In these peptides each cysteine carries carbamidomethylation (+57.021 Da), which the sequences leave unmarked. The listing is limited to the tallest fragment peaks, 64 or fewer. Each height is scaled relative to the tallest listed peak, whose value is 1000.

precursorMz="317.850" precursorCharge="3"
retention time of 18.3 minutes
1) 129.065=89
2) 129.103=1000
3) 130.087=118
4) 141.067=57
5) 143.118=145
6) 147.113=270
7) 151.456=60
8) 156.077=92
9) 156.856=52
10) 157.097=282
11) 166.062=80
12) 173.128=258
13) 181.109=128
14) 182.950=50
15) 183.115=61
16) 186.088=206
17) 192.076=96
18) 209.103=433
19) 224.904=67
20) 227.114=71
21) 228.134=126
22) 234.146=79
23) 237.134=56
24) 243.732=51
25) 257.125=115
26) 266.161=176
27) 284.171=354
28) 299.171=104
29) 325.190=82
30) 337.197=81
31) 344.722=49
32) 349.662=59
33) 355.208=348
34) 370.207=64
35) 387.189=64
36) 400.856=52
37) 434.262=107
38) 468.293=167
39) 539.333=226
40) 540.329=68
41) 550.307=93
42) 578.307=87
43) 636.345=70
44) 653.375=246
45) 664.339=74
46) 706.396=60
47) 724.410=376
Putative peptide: AGVANALAHK (prob. 99%)
Modifications: none; Molecular formula: C41H70N14O12; Monoisotopic mass: 950.5298 Da; Matched intensity: 56%; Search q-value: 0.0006; Order taken from the database: A1-G2
Ion assignments: b2 = 129.065 | y1-H2O = 129.103 | y1-NH3 = 130.087 | y1 = 147.113 | b3 = 228.134 | int(ANA) = 257.125 | y2-H2O = 266.161 | y2 = 284.171 | b4 = 299.171 | y3-H2O = 337.197 | y3 = 355.208 | int(ANAL) = 370.207 | y4 = 468.293 | y5 = 539.333 | y6-NH3 = 636.345 | y6 = 653.375 | y7 = 724.410

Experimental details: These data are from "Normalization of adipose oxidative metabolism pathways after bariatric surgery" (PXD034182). Material from Homo sapiens was analysed. Experimental condition: material: subcutaneous abdominal adipose tissue; clinical group: morbid obesity; time: baseline (at surgery). The proteins had been digested by trypsin. Instrument: Q Exactive HF (fragmentation by HCD).